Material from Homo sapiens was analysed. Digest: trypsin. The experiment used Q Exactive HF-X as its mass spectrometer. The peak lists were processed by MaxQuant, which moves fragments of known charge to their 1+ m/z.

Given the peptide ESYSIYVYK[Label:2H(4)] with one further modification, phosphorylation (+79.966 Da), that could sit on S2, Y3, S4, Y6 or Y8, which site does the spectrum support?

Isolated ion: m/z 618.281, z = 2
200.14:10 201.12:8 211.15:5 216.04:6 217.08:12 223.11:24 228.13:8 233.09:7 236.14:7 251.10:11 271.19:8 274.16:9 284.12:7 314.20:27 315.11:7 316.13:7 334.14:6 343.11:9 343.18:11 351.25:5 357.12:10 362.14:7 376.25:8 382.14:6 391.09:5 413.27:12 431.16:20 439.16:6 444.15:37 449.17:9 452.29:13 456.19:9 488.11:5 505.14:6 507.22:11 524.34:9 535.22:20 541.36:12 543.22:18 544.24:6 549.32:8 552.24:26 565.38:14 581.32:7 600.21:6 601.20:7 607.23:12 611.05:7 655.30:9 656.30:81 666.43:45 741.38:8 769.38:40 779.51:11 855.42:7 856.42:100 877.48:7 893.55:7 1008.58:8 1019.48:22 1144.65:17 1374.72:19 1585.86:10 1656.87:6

The assignment to Y6 agrees with y4 at 656.30 and y5 at 769.38, while the assignment to S4 does not. Modification at Y6 explains y2 at 314.20 and y3 at 413.27; modification at Y8 does not. Putting the modification on Y6 matches y4 at 656.30, y5 at 769.38 and y6 at 856.42; putting it on Y3 does not. The modification is located at Y6, i.e. ESYSIY[Phospho]VYK[Label:2H(4)].

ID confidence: 0.99
Peak labels:
216.04	imm. Y(ph)
217.08	b2
314.20	y2
362.14	b3-H2O
413.27	y3
444.15	int. SIY[Phospho]
449.17	b4-H2O
456.19	int. IY[Phospho]V
543.22	int. SIY[Phospho]V
656.30	y4
769.38	y5
856.42	y6
1019.48	y7